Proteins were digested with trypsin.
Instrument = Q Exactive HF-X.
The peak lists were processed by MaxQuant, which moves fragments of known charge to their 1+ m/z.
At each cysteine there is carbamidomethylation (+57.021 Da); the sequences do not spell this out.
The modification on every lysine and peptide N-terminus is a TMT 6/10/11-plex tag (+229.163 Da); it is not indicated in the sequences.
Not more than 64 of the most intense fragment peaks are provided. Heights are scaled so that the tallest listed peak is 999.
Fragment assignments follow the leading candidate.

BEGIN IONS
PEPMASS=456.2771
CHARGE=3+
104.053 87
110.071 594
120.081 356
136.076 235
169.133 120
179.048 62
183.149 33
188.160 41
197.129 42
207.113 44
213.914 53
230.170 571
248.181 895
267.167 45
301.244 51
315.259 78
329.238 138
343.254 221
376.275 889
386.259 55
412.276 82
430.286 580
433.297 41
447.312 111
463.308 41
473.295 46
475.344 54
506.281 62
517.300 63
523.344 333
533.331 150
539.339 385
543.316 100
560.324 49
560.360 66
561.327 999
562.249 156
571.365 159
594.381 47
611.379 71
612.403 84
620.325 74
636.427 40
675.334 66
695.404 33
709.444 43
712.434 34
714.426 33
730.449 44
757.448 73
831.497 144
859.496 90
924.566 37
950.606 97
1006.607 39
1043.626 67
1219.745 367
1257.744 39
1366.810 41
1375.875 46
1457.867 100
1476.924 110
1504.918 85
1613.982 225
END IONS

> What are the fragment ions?
376.275 (y1); 539.339 (y2); 709.444 (y4); 329.238 (b1); 430.286 (b2); 561.327 (b3); 757.448 (b5); 412.276 (b2-H2O); 543.316 (b3-H2O); 301.244 (a1); 533.331 (a3); 1366.810 (p); 104.053 (imm(M)); 136.076 (imm(Y)); 230.170 (cleaved tag)

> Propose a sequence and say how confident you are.
VTMPVAYK (confidence 0.99)

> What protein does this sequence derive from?
Protein-glutamine gamma-glutamyltransferase K (TGM1, P22735), residues 646 to 653.

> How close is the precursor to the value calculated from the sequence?
Calc. m/z 456.2771, error -0.1 ppm.